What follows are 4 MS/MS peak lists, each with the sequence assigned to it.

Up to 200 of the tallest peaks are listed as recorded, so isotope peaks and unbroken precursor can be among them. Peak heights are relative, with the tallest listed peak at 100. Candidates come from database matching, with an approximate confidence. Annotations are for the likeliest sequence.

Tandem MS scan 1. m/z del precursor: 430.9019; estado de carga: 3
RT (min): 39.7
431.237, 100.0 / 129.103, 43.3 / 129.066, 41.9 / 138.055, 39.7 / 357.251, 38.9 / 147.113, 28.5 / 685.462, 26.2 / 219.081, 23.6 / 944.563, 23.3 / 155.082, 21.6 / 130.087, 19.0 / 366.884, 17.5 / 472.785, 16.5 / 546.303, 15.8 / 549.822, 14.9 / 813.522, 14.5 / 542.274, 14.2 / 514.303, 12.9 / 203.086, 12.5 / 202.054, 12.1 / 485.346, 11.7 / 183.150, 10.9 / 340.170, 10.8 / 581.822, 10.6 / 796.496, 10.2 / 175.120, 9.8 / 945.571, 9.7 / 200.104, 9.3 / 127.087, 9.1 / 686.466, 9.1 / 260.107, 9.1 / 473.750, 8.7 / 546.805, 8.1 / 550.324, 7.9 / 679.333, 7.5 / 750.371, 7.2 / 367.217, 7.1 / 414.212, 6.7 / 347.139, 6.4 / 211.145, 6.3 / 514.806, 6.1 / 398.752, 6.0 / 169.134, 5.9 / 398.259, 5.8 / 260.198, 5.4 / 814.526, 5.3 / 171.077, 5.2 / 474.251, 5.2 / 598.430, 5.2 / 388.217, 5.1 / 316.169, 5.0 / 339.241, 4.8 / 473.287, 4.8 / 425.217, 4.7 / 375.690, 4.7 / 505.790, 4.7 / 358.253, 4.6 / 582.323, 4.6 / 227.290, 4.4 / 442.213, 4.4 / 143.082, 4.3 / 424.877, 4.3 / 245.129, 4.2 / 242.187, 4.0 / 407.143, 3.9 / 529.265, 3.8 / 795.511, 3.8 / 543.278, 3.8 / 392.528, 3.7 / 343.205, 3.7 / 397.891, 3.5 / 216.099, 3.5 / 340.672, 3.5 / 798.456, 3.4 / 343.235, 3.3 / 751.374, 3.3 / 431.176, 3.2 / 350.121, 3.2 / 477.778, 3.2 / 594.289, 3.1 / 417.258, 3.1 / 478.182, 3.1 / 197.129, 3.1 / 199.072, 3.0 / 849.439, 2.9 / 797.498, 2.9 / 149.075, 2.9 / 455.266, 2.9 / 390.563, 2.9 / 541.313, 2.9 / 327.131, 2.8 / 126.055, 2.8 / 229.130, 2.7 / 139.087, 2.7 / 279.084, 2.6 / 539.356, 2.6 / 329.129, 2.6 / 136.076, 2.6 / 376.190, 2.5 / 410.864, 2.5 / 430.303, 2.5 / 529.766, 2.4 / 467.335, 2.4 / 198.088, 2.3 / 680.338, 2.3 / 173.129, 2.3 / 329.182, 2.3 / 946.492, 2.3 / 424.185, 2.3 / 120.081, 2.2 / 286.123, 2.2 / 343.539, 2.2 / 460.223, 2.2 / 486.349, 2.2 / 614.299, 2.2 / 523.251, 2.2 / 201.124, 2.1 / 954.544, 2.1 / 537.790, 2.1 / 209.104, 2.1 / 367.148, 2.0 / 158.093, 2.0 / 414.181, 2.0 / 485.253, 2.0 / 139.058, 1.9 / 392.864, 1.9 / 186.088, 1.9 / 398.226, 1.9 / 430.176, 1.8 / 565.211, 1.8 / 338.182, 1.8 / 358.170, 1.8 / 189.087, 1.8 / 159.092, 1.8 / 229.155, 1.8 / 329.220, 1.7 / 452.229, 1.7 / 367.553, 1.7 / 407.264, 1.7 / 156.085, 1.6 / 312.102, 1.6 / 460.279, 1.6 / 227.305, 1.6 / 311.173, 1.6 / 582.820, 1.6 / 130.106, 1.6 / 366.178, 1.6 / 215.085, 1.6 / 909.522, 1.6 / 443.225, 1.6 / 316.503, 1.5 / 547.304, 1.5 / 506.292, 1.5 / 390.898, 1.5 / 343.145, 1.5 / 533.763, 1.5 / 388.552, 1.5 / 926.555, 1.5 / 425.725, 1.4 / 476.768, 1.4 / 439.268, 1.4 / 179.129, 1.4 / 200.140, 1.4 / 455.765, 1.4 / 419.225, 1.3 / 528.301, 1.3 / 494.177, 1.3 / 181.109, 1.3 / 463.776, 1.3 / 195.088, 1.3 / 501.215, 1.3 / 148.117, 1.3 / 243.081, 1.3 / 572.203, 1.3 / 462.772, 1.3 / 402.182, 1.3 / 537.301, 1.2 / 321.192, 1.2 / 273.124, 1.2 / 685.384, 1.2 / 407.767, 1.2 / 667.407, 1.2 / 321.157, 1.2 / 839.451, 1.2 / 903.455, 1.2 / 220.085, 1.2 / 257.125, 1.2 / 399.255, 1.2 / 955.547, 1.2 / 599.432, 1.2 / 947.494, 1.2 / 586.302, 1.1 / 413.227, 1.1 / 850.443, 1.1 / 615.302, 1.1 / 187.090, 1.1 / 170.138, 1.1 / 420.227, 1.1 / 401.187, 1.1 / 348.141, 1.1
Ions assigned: 147.113 (y1+ +K) | 260.198 (y2+ +I) | 357.251 (y3+ +P) | 179.129 (y3++) | 485.346 (y4+ +K) | 598.430 (y5+ +L) | 685.462 (y6+ +S) | 343.235 (y6++) | 813.522 (y7+ +Q) | 407.264 (y7++) | 944.563 (y8+ +M) | 472.785 (y8++) | 546.303 (y9++ +M(ox)) | 581.822 (y10++ +A) | 388.217 (y10+++) | 129.066 (b2+ +GA) | 200.104 (b3+ +A) | 347.139 (b4+ +M(ox)) | 478.182 (b5+ +M) | 129.103 (y1-H2O+) | 130.087 (y1-NH3+) | 242.187 (y2-H2O+) | 339.241 (y3-H2O+) | 467.335 (y4-H2O+) | 795.511 (y7-H2O+) | 796.496 (y7-NH3+) | 398.259 (y7-H2O++) | 398.752 (y7-NH3++) | 926.555 (y8-H2O+) | 463.776 (y8-H2O++) | 514.303 (y9-CH4SO++) | 537.301 (y9-H2O++) | 537.790 (y9-NH3++) | 549.822 (y10-CH4SO++) | 329.129 (b4-H2O+) | 414.181 (b5-CH4SO+) | 311.173 (internal QSL-H2O) | 329.182 (internal QSL) | 329.220 (internal SLK) | 350.121 (internal AM(ox)M) | 407.143 (internal M(ox)MQ) | 460.223 (internal MQSL) | 494.177 (internal M(ox)MQS) | 130.106 (y1-H2O+ isotope) | 148.117 (y1+ isotope) | 348.141 (b4+ isotope) | 358.253 (y3+ isotope) | 388.552 (y10+++ isotope) | 399.255 (y7-NH3++ isotope) | 407.767 (y7++ isotope) | 473.287 (y8++ isotope) | 486.349 (y4+ isotope) | 514.806 (y9-CH4SO++ isotope) | 546.805 (y9++ isotope) | 547.304 (y9++ 2nd isotope) | 550.324 (y10-CH4SO++ isotope) | 582.323 (y10++ isotope) | 582.820 (y10++ 2nd isotope) | 599.432 (y5+ isotope) | 686.466 (y6+ isotope) | 797.498 (y7-NH3+ isotope) | 814.526 (y7+ isotope) | 945.571 (y8+ isotope)
Proposed peptides:
1. GAAM(ox)MQSLKPIK (prob. 99%)
Formula: C55H99N15O16S2
Bonds covered: 10 of 11
Measured neutral mass: 1289.684 Da
Stretches of unproven order: G1-A2

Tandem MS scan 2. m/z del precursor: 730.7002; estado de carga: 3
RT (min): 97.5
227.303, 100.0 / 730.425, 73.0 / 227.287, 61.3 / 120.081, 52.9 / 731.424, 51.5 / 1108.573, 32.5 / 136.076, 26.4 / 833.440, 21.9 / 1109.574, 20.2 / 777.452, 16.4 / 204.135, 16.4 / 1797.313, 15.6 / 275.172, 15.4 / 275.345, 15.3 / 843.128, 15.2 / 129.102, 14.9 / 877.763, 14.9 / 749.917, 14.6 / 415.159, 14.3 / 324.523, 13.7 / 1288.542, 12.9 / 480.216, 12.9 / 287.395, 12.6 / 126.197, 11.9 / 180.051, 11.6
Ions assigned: 204.135 (y2+ +GK) | 275.172 (y3+ +A) | 833.440 (y8+) | 1108.573 (y10+ +FQ) | 415.159 (b4+) | 129.102 (y1-H2O+) | 120.081 (imm(F)) | 1109.574 (y10+ isotope)
Proposed peptides:
1. DNGQIVMNPLFQSQETIAGK (prob. 90%)
Formula: C94H152N26O32S
Bonds covered: 5 of 19
Measured neutral mass: 2189.079 Da
Stretches of unproven order: D1-Q4, I5-L10, F11-Q12, S13-I17, G19-K20

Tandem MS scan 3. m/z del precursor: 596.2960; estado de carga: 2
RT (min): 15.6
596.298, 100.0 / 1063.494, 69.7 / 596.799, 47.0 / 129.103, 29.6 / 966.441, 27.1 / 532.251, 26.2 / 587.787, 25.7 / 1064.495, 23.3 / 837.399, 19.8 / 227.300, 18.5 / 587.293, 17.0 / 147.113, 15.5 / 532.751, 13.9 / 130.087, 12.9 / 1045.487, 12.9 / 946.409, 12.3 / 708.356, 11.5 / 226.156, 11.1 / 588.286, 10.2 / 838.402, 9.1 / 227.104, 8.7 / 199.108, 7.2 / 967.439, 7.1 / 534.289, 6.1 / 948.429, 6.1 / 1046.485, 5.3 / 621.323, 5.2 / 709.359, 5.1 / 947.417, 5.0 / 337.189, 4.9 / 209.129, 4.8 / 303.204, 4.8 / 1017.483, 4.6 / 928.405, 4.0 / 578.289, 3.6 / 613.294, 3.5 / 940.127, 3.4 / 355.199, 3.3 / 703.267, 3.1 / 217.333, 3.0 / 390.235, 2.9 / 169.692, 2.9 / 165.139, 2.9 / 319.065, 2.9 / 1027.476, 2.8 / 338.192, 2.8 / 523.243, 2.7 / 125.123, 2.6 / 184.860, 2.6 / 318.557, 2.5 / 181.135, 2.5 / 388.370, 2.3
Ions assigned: 147.113 (y1+ +K) | 303.204 (y3+ +GV) | 390.235 (y4+ +S) | 534.289 (y6+ +SG) | 621.323 (y7+ +S) | 708.356 (y8+ +S) | 837.399 (y9+ +E) | 966.441 (y10+ +E) | 1063.494 (y11+ +P) | 532.251 (y11++) | 226.156 (b2+ +KP) | 355.199 (b3+ +E) | 946.409 (b10+) | 1045.487 (b11+ +V) | 523.243 (b11++) | 129.103 (y1-H2O+) | 130.087 (y1-NH3+) | 948.429 (y10-H2O+) | 209.129 (b2-NH3+) | 337.189 (b3-H2O+) | 928.405 (b10-H2O+) | 1027.476 (b11-H2O+) | 1017.483 (a11+) | 587.293 (precursor-H2O++) | 587.787 (precursor-NH3++) | 596.298 (precursor++) | 199.108 (internal PE-CO) | 227.104 (internal PE) | 532.751 (y11++ isotope) | 588.286 (precursor-NH3++ isotope) | 596.799 (precursor++ isotope) | 709.359 (y8+ isotope) | 838.402 (y9+ isotope) | 947.417 (b10+ isotope) | 967.439 (y10+ isotope) | 1046.485 (b11+ isotope) | 1064.495 (y11+ isotope)
Proposed peptides:
1. KPEESSSGSGVK (prob. 99%)
Formula: C48H82N14O21
Bonds covered: 10 of 11
Measured neutral mass: 1190.577 Da
Stretches of unproven order: S7-G8

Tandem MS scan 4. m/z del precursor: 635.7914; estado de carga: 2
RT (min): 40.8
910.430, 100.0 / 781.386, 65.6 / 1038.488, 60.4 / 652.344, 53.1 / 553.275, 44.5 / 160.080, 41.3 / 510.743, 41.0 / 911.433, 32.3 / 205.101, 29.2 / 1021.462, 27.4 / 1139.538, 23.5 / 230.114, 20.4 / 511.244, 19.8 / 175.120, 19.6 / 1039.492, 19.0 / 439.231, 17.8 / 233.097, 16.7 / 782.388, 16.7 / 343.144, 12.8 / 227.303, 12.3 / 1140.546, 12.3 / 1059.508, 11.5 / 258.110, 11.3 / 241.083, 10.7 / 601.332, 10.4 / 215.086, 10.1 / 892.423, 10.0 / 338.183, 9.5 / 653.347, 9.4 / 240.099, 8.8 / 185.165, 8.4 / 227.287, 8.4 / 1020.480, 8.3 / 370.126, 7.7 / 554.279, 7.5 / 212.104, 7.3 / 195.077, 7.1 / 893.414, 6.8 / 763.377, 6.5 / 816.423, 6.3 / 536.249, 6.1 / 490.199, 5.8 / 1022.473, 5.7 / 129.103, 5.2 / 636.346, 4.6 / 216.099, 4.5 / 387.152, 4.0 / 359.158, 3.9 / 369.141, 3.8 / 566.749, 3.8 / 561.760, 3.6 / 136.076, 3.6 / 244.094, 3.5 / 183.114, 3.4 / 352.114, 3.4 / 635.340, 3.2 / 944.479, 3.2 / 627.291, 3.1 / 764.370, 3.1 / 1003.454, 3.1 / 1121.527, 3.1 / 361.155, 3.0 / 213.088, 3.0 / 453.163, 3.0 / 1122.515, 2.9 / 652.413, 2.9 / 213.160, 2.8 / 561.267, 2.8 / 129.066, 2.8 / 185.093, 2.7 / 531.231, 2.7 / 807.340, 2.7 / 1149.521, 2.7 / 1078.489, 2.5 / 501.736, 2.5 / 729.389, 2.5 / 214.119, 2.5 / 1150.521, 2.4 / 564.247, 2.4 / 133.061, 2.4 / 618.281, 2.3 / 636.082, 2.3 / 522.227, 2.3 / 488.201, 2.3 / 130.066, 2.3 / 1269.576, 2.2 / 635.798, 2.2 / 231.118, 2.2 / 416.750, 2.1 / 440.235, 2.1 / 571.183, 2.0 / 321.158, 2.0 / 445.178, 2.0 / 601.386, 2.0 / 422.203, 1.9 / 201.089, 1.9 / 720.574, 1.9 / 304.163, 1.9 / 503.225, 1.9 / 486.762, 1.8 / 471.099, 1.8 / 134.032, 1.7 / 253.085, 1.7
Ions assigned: 175.120 (y1+ +R) | 338.183 (y2+ +Y) | 439.231 (y3+ +T) | 553.275 (y4+ +N) | 652.344 (y5+ +V) | 781.386 (y6+ +E) | 910.430 (y7+ +E) | 1038.488 (y8+ +Q) | 1139.538 (y9+ +T) | 233.097 (b2+ +MT) | 361.155 (b3+ +Q) | 490.199 (b4+ +E) | 321.158 (y2-NH3+) | 422.203 (y3-NH3+) | 536.249 (y4-NH3+) | 763.377 (y6-H2O+) | 892.423 (y7-H2O+) | 1020.480 (y8-H2O+) | 1021.462 (y8-NH3+) | 510.743 (y8-H2O++) | 1121.527 (y9-H2O+) | 1122.515 (y9-NH3+) | 561.267 (y9-H2O++) | 561.760 (y9-NH3++) | 215.086 (b2-H2O+) | 343.144 (b3-H2O+) | 205.101 (a2+) | 212.104 (internal TQ-H2O) | 214.119 (internal VN) | 216.099 (internal NT) | 230.114 (internal TQ) | 240.099 (internal QE-H2O) | 258.110 (internal QE) | 359.158 (internal TQE) | 369.141 (internal QEE-H2O) | 387.152 (internal QEE) | 488.201 (internal TQEE) | 136.076 (imm(Y)) | 231.118 (internal TQ isotope) | 440.235 (y3+ isotope) | 511.244 (y8-H2O++ isotope) | 554.279 (y4+ isotope) | 653.347 (y5+ isotope) | 782.388 (y6+ isotope) | 911.433 (y7+ isotope) | 1022.473 (y8-NH3+ isotope) | 1039.492 (y8+ isotope) | 1140.546 (y9+ isotope)
Proposed peptides:
1. MTQEEVNTYR (prob. 99%)
Formula: C52H83N15O20S
Bonds covered: 9 of 9
Measured neutral mass: 1269.568 Da
Stretches of unproven order: none

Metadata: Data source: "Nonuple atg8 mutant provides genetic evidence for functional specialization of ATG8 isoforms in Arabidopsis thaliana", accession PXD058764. Origin (species): Arabidopsis thaliana. Experimental condition: strain: Col-0; material: seedlings, 7-day-old; extract: streptavidin pull-down of biotinylated proteins, on-bead trypsin digest. Digestion enzyme: trypsin. Instrument: Orbitrap Exploris 480; fragmentation: HCD.